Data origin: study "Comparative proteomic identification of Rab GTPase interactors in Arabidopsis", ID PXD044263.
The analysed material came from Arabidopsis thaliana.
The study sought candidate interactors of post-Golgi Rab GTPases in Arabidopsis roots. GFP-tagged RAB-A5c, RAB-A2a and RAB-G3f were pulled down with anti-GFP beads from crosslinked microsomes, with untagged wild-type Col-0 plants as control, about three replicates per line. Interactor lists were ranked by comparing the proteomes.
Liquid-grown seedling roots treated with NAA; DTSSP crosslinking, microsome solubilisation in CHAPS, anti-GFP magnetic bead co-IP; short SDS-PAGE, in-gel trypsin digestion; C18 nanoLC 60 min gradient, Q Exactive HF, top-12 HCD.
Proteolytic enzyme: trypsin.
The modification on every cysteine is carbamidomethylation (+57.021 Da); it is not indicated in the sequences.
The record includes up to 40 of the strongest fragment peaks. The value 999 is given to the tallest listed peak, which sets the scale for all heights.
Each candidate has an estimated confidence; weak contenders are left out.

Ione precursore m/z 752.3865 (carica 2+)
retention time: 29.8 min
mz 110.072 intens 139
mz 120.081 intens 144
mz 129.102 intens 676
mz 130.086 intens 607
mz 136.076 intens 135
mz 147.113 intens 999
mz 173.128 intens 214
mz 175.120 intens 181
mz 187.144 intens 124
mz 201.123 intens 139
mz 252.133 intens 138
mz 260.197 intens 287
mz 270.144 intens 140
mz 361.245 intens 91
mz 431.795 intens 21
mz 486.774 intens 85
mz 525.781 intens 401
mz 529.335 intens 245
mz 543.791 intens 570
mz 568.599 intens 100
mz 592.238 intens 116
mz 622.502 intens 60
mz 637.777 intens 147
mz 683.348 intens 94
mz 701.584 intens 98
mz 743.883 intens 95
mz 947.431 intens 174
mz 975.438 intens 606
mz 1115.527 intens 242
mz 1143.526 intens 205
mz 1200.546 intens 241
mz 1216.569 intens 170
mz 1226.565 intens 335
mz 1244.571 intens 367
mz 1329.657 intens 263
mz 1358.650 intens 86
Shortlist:
* LSDTDSRAEPATIK, probability 90%
Elemental formula: C62H106N18O25; Calculated monoisotopic mass: 1502.7577 Da; Precursor error: +0.5 ppm; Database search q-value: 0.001; Taxon: Arabidopsis thaliana; Measured neutral mass: 1502.758 Da; Order not shown by the fragments: L1-S2, D3-D5, S6-E9, P10-A11
Peak assignments:
mz 110.072 intens 139 = unassigned
mz 120.081 intens 144 = unassigned
mz 129.102 intens 676 = y(1)-H2O
mz 130.086 intens 607 = y(1)-NH3
mz 136.076 intens 135 = unassigned
mz 147.113 intens 999 = y(1)
mz 173.128 intens 214 = a(2)
mz 175.120 intens 181 = unassigned
mz 187.144 intens 124 = unassigned
mz 201.123 intens 139 = b(2)
mz 252.133 intens 138 = internal PAT-H2O
mz 260.197 intens 287 = y(2)
mz 270.144 intens 140 = internal PAT
mz 361.245 intens 91 = y(3)
mz 431.795 intens 21 = unassigned
mz 486.774 intens 85 = y(9)^2+
mz 525.781 intens 401 = unassigned
mz 529.335 intens 245 = y(5)
mz 543.791 intens 570 = unassigned
mz 568.599 intens 100 = unassigned
mz 592.238 intens 116 = unassigned
mz 622.502 intens 60 = unassigned
mz 637.777 intens 147 = unassigned
mz 683.348 intens 94 = unassigned
mz 701.584 intens 98 = unassigned
mz 743.883 intens 95 = precursor-NH3^2+
mz 947.431 intens 174 = unassigned
mz 975.438 intens 606 = b(9)
mz 1115.527 intens 242 = a(11)
mz 1143.526 intens 205 = b(11)
mz 1200.546 intens 241 = unassigned
mz 1216.569 intens 170 = unassigned
mz 1226.565 intens 335 = b(12)-H2O
mz 1244.571 intens 367 = b(12)
mz 1329.657 intens 263 = unassigned
mz 1358.650 intens 86 = unassigned